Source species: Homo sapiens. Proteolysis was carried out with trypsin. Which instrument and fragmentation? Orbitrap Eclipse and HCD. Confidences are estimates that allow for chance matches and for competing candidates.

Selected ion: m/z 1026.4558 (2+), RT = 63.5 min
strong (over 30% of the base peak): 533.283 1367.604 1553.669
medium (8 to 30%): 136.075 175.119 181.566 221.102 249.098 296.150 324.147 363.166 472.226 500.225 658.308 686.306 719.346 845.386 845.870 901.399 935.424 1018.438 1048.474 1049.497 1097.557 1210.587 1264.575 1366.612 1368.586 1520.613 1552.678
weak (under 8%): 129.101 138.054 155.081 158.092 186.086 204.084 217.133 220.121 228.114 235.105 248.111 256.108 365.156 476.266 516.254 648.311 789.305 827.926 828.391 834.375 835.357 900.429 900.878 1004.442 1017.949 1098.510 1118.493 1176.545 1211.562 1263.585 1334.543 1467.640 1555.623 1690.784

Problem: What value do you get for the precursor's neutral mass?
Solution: From (m/z − 1.00728) × 2 we get 2050.897 Da.

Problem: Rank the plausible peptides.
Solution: YAQHWCSQLTDADGPFGR 99%

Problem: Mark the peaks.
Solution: 136.08 (immonium Y) | 155.08 (internal GP) | 158.09 (y1-NH3) | 175.12 (y1) | 235.11 (b2) | 296.15 (internal HW-CO) | 324.15 (internal HW) | 363.17 (b3) | 476.27 (y4) | 500.23 (b4) | 516.25 (y5-NH3) | 533.28 (y5) | 648.31 (y6) | 658.31 (a5) | 686.31 (b5) | 719.35 (y7) | 789.31 (b6) | 834.38 (y8) | 845.39 (y15²⁺) | 900.88 (y16-NH3²⁺) | 935.42 (y9) | 1017.95 (p-NH3²⁺) | 1263.59 (y12) | 1366.61 (y13) | 1367.60 (y13 iso1) | 1552.68 (y14) | 1553.67 (y14 iso1)